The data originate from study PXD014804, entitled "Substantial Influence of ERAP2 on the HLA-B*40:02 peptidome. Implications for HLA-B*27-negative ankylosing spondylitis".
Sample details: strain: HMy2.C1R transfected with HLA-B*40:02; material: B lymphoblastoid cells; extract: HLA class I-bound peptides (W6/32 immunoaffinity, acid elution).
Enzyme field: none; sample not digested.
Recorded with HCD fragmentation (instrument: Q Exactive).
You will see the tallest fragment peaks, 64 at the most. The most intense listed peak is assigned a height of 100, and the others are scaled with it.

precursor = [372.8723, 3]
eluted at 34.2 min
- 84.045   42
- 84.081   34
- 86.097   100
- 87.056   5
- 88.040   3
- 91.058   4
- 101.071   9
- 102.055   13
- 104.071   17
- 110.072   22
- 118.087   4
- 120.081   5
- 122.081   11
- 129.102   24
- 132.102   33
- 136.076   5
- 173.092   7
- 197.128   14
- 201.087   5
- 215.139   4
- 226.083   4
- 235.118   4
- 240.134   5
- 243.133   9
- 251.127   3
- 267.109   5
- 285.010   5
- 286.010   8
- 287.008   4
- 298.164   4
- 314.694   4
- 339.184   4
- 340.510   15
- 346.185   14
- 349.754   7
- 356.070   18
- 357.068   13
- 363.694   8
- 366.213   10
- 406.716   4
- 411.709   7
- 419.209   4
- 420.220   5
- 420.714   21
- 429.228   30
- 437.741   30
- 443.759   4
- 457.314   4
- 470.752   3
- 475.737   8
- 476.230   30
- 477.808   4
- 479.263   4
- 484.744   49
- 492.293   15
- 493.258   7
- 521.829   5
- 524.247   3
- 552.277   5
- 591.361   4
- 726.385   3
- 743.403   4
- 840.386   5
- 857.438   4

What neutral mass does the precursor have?
1115.595 Da, where the mass equals 3 times (m/z − 1.00728).

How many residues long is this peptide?
It contains 9 residues.

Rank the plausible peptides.
1) KERTLDNQL, very strong

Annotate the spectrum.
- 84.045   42 [Imm-E-H2O]
- 84.081   34 [Imm-K-NH3]
- 86.097   100 [Imm-L/I]
- 87.056   5 [Imm-N]
- 88.040   3 [Imm-D]
- 91.058   4 [?]
- 101.071   9 [Imm-Q]
- 102.055   13 [Imm-E]
- 104.071   17 [?]
- 110.072   22 [?]
- 118.087   4 [?]
- 120.081   5 [?]
- 122.081   11 [?]
- 129.102   24 [?]
- 132.102   33 [y1]
- 136.076   5 [?]
- 173.092   7 [?]
- 197.128   14 [?]
- 201.087   5 [?]
- 215.139   4 [?]
- 226.083   4 [?]
- 235.118   4 [?]
- 240.134   5 [b2-H2O]
- 243.133   9 [y2-NH3]
- 251.127   3 [?]
- 267.109   5 [?]
- 285.010   5 [?]
- 286.010   8 [?]
- 287.008   4 [?]
- 298.164   4 [?]
- 314.694   4 [b5++]
- 339.184   4 [?]
- 340.510   15 [?]
- 346.185   14 [?]
- 349.754   7 [?]
- 356.070   18 [?]
- 357.068   13 [?]
- 363.694   8 [b6-NH3++]
- 366.213   10 [?]
- 406.716   4 [?]
- 411.709   7 [?]
- 419.209   4 [?]
- 420.220   5 [b7-H2O++]
- 420.714   21 [b7-NH3++]
- 429.228   30 [b7++]
- 437.741   30 [?]
- 443.759   4 [?]
- 457.314   4 [?]
- 470.752   3 [?]
- 475.737   8 [?]
- 476.230   30 [?]
- 477.808   4 [?]
- 479.263   4 [?]
- 484.744   49 [b8-NH3++]
- 492.293   15 [?]
- 493.258   7 [b8++]
- 521.829   5 [?]
- 524.247   3 [?]
- 552.277   5 [?]
- 591.361   4 [?]
- 726.385   3 [b6-NH3]
- 743.403   4 [b6]
- 840.386   5 [?]
- 857.438   4 [?]